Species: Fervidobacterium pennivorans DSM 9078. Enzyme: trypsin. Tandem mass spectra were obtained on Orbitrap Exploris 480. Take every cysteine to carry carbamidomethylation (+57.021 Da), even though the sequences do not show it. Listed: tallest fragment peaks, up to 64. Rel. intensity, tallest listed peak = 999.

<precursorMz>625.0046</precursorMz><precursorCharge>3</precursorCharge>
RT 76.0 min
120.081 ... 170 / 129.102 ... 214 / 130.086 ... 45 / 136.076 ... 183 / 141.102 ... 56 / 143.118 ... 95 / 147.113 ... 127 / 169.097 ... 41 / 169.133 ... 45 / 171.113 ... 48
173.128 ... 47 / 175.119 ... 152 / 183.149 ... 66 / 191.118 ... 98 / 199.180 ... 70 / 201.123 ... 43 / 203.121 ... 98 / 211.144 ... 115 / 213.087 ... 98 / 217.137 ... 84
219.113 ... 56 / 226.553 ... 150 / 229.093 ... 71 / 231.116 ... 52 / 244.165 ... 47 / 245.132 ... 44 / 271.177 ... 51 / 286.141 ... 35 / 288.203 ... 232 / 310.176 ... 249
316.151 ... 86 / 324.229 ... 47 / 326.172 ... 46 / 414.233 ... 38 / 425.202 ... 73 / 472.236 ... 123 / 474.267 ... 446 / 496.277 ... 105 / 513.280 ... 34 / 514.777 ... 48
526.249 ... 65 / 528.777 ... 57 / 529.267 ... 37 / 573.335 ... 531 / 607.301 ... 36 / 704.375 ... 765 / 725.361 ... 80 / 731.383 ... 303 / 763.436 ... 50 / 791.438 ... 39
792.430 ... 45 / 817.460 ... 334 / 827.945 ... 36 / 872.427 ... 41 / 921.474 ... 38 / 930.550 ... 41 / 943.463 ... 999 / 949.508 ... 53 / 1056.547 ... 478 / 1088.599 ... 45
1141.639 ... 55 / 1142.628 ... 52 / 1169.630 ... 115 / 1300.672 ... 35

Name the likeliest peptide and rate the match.
AFLRQDPDIIMVGEIR
Confidence in the match: almost certain, 99%

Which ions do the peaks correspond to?
y_1 at 175.119; y_2 at 288.203; y_4 at 474.267; y_5 at 573.335; y_6 at 704.375; y_7 at 817.460; y_8 at 930.550; y_10 at 1142.628; y_14^2 at 827.945; b_2 at 219.113; b_6 at 731.383; b_8 at 943.463; b_8^2 at 472.236; b_9 at 1056.547; b_9^2 at 528.777; b_10 at 1169.630; b_11 at 1300.672; y_2-NH3 at 271.177; y_9-NH3^2 at 514.777; a_2 at 191.118; a_10 at 1141.639; MV-CO internal at 203.121; DP internal at 213.087; IM-CO internal at 217.137; MV internal at 231.116; IM internal at 245.132; VGE internal at 286.141; PDI internal at 326.172; LRQD internal at 513.280; imm F at 120.081

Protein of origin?
Type II secretory pathway, ATPase PulE/Tfp pilus assembly pathway, ATPase PilB (Ferpe_0377, H9UAH4), residues 373 to 388.

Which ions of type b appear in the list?
b2, b6, b8, b9, b10 and b11.